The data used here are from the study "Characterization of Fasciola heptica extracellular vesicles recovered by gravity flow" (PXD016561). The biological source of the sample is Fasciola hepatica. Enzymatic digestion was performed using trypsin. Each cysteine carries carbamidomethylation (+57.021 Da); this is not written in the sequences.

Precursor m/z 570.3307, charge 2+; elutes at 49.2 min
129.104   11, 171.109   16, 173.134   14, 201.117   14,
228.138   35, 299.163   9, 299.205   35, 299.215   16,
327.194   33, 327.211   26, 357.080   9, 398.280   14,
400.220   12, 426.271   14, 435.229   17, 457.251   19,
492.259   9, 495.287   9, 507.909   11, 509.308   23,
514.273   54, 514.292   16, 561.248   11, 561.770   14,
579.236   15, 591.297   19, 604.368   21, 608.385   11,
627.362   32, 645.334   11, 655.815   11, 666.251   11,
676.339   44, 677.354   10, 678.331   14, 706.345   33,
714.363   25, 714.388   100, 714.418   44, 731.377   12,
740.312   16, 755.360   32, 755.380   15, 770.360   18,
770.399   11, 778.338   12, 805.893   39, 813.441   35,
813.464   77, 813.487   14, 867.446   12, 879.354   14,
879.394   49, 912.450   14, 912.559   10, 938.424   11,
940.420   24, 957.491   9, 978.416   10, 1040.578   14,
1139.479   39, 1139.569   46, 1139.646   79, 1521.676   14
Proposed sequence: VGAVVSIGGPQR (99%)
Modifications: none | Molecular formula: C49H86N16O15 | Theoretical neutral mass: 1138.6459 Da | Mass error: +0.9 ppm | Matched intensity: 31% | Bonds covered: 7 of 11 | Source protein: Palmitoyl-protein thioesterase 1 (D915_006524, A0A4E0R363) | Location: 97-108 | Precursor neutral mass: 1138.647 Da
Explained peaks: {"457.25": "y4", "514.27": "y5", "627.36": "y6", "714.39": "y7", "813.46": "y8", "1040.58": "y11", "228.14": "b3", "426.27": "b5", "495.29": "b6-H2O", "608.39": "b7-H2O", "129.10": "a2", "1139.65": "parent"}